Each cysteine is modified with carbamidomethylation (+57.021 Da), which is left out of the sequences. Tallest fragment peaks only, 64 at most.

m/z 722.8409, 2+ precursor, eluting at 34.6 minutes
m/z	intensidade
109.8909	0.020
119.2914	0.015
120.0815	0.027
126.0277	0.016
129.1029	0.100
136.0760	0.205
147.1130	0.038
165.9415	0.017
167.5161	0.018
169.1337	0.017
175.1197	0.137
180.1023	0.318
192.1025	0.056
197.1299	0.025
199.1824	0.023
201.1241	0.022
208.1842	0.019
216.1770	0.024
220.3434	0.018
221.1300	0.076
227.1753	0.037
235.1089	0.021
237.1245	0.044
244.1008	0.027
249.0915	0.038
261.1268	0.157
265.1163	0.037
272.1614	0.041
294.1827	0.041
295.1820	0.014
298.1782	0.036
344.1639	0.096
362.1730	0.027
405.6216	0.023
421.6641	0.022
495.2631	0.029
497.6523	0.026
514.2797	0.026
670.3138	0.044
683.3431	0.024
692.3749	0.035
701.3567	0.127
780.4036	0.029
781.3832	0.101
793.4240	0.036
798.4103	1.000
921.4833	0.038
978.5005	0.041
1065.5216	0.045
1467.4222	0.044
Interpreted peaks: immonium F at 120.0815, immonium Y at 136.0760, y_1 at 175.1197, a_2 at 237.1245, b_2 at 265.1163, y_6 at 692.3749, y_7 at 793.4240, y_8 at 921.4833, y_9 at 978.5005
Hits:
- YTDSGQTVFVGDR (almost certain)
Mods: none; Error: +2.9 ppm; Explained intensity: 17%; Bonds covered: 6 of 12; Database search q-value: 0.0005; From protein: Methyl-accepting chemotaxis protein (TPE_1408, S5ZZV9); Residues: 114-126; Observed mass: 1443.667 Da; Residues whose order the peaks leave open: Y1-T2, D3-S4, V8-D12

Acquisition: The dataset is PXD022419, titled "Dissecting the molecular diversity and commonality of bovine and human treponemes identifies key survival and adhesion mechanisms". Conditions of this sample: organism: Treponema pedis; material: cell pellet. Proteolysis: trypsin. Instrument = Q Exactive.